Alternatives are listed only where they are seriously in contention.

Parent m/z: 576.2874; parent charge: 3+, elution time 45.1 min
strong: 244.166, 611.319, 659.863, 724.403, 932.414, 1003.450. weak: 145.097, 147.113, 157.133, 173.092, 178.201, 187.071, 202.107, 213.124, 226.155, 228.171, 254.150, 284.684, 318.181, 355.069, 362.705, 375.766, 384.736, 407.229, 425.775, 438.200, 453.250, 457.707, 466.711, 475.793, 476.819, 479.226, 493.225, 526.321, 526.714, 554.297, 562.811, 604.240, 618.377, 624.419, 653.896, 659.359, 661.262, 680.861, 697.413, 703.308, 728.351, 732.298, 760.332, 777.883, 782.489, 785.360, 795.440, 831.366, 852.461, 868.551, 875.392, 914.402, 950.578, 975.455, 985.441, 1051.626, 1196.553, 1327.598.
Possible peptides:
1. ATVKMGGDDGALGFYPK (prob. 99%)
Modified residues: none; Elemental formula: C77H119N19O24S; Calculated mass: 1725.8396 Da; Precursor mass error: +0.4 ppm; Backbone bonds with an ion: 12 of 16; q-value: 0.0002; Protein match: Plastocyanin, chloroplastic (PETE, Q9SXW9); Location: 72-88
Peak identities: y1 (147.113); y2 (244.166); y3 (407.229); y4 (554.297); y5 (611.319); y6 (724.403); y6++ (362.705); y7 (795.440); y8 (852.461); y12 (1196.553); y13 (1327.598); y14++ (728.351); y15++ (777.883); b2 (173.092); b9 (875.392); b9++ (438.200); b10 (932.414); b10++ (466.711); b11 (1003.450); y2-H2O (226.155); b3-H2O (254.150); b10-H2O (914.402); b10-H2O++ (457.707); b11-H2O (985.441); b11-H2O++ (493.225); a2 (145.097); a11 (975.455); int. VK (228.171); int. LGF (318.181)

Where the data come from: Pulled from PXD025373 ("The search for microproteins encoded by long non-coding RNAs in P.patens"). The material is from Physcomitrium patens. Peptidomic mass spectrometry of the moss Physcomitrella patens was used to validate translation of small open reading frames predicted in long non-coding RNAs. Sample conditions: material: gametophore; extract: endogenous peptides. Proteolytic digestion was not part of the sample preparation. The spectra come from Q Exactive HF, and fragmentation was by HCD.